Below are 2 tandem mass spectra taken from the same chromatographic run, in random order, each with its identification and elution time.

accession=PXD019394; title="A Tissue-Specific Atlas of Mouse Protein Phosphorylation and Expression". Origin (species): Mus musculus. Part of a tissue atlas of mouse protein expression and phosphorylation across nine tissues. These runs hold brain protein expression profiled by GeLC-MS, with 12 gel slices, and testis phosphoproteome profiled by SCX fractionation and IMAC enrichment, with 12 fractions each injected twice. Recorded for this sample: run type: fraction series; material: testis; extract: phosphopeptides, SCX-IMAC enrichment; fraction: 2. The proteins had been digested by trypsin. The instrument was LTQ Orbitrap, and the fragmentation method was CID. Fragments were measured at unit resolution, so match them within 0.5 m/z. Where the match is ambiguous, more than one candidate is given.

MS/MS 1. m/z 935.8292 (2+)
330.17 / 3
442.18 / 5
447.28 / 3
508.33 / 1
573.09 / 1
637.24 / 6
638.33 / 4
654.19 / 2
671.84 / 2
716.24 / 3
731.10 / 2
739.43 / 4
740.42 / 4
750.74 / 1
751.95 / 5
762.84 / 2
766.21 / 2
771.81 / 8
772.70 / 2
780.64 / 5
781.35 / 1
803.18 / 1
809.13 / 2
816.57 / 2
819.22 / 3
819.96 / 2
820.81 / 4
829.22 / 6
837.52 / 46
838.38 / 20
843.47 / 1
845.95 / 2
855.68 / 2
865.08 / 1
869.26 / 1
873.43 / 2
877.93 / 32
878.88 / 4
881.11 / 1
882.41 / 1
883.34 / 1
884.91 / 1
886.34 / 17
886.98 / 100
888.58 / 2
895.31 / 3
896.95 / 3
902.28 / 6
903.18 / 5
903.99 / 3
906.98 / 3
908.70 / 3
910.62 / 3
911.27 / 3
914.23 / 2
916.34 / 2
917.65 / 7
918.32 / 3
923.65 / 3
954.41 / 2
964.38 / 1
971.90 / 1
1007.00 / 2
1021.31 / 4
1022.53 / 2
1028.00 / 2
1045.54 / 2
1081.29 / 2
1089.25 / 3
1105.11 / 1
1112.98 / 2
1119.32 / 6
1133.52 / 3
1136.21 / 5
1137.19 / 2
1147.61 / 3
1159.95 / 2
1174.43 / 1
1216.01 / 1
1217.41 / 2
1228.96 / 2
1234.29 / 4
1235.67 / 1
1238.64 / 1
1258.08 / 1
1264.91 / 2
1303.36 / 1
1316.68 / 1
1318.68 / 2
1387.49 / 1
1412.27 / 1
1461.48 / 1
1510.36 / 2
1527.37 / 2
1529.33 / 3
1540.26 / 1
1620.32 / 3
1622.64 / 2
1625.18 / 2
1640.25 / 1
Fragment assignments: 766.21 y6, 895.31 y7 +E, 1119.32 y9 +GS(ph), 1529.33 y12 +NT(ph)D, 886.34 y14²⁺ +IE, 1510.36 b12, 964.38 y8-H3PO4, 1021.31 y9-H3PO4, 716.24 y12-H3PO4²⁺, 837.52 y14-H3PO4²⁺, 654.19 b6-H3PO4, 886.98 parent-H3PO4²⁺
Peptide candidates:
1. VIENT(ph)DGS(ph)EEEM(ox)DAR, 0.99
RT: 29.0 min

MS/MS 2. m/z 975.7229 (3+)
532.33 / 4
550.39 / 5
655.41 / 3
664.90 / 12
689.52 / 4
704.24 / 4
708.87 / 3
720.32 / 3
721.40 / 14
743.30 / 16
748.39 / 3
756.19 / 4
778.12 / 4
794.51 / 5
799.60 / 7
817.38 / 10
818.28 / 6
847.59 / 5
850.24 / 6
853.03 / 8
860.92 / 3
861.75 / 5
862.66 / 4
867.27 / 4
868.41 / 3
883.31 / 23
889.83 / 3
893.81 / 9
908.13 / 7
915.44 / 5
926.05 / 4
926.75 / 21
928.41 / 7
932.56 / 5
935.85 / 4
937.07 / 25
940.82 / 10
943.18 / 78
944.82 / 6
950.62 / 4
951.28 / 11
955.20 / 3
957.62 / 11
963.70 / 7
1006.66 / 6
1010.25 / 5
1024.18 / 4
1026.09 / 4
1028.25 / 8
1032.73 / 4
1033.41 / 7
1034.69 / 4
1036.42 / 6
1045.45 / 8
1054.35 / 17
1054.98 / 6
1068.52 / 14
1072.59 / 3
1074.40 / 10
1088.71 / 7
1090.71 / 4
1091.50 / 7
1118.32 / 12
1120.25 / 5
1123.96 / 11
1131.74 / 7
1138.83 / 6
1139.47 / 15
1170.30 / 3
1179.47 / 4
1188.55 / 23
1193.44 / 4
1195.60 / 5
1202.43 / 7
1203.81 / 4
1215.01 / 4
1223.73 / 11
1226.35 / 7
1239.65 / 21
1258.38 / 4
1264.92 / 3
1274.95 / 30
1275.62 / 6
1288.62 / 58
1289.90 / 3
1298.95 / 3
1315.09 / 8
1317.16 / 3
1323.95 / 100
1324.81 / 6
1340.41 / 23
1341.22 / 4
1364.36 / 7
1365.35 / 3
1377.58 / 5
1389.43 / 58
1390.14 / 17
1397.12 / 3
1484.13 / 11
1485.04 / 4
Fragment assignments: 1202.43 y11, 664.90 b11²⁺, 721.40 b12²⁺ +L, 1074.40 b18²⁺, 1188.55 b20²⁺ +EV, 1288.62 b22²⁺ +AE, 1323.95 b23²⁺ +A, 1389.43 b24²⁺ +M, 937.07 b15-H2O²⁺, 932.56 b16-H3PO4²⁺, 1239.65 b22-H3PO4²⁺, 1274.95 b23-H3PO4²⁺, 943.18 parent-H3PO4³⁺
Peptide candidates:
1. SC(cam)LLDREPVEELS(ph)DS(ph)AGEEVAEAME, 0.90
2. S(ph)C(cam)LLDREPVEELSDS(ph)AGEEVAEAME, 0.05
RT: 54.4 min